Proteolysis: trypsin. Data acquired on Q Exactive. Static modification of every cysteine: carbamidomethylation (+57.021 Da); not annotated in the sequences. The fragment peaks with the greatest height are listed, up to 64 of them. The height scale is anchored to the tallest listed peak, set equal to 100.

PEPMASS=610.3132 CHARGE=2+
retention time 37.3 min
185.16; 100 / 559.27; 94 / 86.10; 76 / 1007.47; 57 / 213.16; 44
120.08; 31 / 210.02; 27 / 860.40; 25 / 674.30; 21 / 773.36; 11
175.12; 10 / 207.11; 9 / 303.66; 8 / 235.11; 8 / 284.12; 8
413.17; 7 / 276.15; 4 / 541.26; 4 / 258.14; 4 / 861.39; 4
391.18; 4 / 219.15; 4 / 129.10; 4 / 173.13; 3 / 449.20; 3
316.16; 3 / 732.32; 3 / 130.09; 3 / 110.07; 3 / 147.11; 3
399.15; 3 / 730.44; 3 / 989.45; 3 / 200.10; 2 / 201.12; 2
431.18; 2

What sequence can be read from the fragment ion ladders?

The precursor ion (m/z 610.3132, charge 2+) has a neutral mass of 1218.612 Da.

y ladder (C-terminus first), start = water + proton (19.018):
y1 147.11: +128.09 = K
y2 276.15: +129.04 = E
y3 391.18: +115.03 = D
y5 559.27: +168.09 = a gap that may be A + P (this step gives no order)
y6 674.30: +115.03 = D
y7 773.36: +99.06 = V
y8 860.40: +87.04 = S
y9 1007.47: +147.07 = F
MH+ - last y ion: 212.15 = a gap that may be L/I + V (this step gives no order)

From these steps alone: (212.15 Da)FSVD(168.09 Da)DEK.

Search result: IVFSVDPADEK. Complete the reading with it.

Gap 212.15 -> IV (212.152)
Gap 168.09 -> PA (168.090)
Calculated mass 1218.613 Da; observed 1218.612 Da.

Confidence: 0.99
Peak assignments:
  185.16 a2
  559.27 y5
  86.10 immonium L/I
  1007.47 y9
  213.16 b2
  120.08 immonium F
  860.40 y8
  674.30 y6
  773.36 y7
  207.11 int. FS-CO
  235.11 int. FS
  284.12 int. DPA
  413.17 int. PADE
  276.15 y2
  541.26 y5-H2O
  258.14 y2-H2O
  391.18 y3
  129.10 y1-H2O
  449.20 int. FSVD
  130.09 y1-NH3
  147.11 y1
  989.45 y9-H2O